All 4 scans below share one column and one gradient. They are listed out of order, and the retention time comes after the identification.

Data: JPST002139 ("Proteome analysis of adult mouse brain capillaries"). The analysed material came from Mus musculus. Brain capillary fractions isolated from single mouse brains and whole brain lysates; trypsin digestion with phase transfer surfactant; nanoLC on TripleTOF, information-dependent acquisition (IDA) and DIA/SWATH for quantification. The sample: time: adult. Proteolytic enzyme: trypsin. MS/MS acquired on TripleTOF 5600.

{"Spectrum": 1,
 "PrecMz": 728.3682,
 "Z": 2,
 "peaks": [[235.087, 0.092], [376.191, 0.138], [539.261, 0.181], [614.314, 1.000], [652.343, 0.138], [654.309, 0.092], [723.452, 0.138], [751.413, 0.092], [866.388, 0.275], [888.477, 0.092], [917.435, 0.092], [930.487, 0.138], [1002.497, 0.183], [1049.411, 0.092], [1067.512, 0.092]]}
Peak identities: y3 +SNR 376.19; y4 +Y 539.26; y5 +L 652.34; y6 +V 751.41; y7 +H 888.48; y8 +N 1002.50; y10++ +PQ 614.31
Peptide: LDPQNHVLYSNR, probability 99%
Eluted at 26.6 min

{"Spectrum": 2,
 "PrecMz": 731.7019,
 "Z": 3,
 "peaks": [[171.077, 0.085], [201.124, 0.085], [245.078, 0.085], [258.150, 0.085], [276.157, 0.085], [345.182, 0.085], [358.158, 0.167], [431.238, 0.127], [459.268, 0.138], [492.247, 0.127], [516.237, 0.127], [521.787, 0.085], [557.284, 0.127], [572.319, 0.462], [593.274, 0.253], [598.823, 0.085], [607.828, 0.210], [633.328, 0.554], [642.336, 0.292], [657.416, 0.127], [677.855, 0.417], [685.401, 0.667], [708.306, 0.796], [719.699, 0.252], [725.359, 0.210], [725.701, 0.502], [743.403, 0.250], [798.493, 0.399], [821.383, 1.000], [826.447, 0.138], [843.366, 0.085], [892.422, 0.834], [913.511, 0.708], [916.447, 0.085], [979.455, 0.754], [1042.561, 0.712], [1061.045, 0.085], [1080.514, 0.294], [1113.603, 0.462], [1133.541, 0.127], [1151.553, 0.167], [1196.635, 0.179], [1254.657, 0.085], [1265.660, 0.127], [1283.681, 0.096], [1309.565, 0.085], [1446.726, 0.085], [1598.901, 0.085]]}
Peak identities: y2 +EK 276.16; y5 +TES 593.27; y6 +D 708.31; y7 +L 821.38; y8 +A 892.42; y9 +S 979.46; y10 +T 1080.51; y11 +A 1151.55; b5 572.32; b6 +L 685.40; b7 +L 798.49; b8 +D 913.51; b9 +E 1042.56; b9++ 521.79; b10 +A 1113.60; b11++ +T 607.83; b14++ +SAL 743.40; y2-H2O 258.15; y3-H2O 345.18; y11-H2O 1133.54; b11-H2O 1196.64; b11-H2O++ 598.82; b12-H2O 1283.68; b12-H2O++ 642.34; b13-H2O++ 677.86; parent-H2O+++ 725.70; DE internal 245.08
Peptide: (pyro)-QPHILLLDEATSALDTESEK, probability 99%
Eluted at 69.8 min

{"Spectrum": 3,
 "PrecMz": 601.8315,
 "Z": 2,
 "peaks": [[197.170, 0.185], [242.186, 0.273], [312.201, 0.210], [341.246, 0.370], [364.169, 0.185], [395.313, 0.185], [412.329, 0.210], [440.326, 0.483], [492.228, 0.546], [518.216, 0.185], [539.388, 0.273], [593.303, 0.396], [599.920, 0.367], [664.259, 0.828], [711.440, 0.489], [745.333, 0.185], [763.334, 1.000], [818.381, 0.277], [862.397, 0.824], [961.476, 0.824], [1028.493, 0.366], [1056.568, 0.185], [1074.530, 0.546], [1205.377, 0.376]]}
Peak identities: y3 +C(cam)GK 364.17; y5 +GA 492.23; y7 +GD 664.26; y8 +V 763.33; y9 +V 862.40; y10 +V 961.48; b2 +KL 242.19; b4 +VV 440.33; b5 +V 539.39; b7 +GD 711.44; b11 1056.57; y8-H2O 745.33; a4 412.33
Peptide: KLVVVGDGAC(cam)GK, probability 99%
Eluted at 21.6 min

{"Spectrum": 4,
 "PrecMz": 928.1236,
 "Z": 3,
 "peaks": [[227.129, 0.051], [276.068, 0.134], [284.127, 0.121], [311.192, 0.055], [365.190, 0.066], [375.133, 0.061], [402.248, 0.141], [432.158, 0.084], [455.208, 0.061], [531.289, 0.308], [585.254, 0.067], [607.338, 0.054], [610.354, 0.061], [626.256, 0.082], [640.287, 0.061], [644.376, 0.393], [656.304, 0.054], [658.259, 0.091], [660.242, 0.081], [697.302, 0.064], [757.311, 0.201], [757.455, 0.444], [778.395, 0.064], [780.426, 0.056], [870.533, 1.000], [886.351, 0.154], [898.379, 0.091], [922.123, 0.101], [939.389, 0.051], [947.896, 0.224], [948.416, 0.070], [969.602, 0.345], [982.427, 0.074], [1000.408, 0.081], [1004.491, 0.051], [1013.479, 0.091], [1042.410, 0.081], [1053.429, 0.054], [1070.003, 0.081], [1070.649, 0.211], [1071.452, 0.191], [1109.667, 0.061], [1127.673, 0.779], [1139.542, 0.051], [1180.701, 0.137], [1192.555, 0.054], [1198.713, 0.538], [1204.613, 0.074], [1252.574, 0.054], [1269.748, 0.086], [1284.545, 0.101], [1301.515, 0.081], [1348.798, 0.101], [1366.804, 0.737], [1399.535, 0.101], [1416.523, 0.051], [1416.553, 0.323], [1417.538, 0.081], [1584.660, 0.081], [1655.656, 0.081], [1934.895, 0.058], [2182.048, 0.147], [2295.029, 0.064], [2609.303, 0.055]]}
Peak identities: y3 +NLR 402.25; y4 +E 531.29; y5 +L 644.38; y6 +L 757.46; y7 +I 870.53; y8 +V 969.60; y9 +T 1070.65; y10 +G 1127.67; y11 +A 1198.71; y12 +A 1269.75; y13 +P 1366.80; y23++ 1204.61; b2 +DC(cam) 276.07; b3 +V 375.13; b4 +G 432.16; b6 +PE 658.26; b7 +V 757.31; b8 +E 886.35; b9 +N 1000.41; b10 +A 1071.45; b13 +C(cam)AN 1416.55; b15 +PA 1584.66; b16 +A 1655.66; y10-H2O 1109.67; y11-H2O 1180.70; y13-H2O 1348.80; b10-H2O 1053.43; b13-NH3 1399.54; parent-H2O+++ 922.12
Peptide: DC(cam)VGPEVENAC(cam)ANPAAGTVILLENLR, probability 99%
Eluted at 70.8 min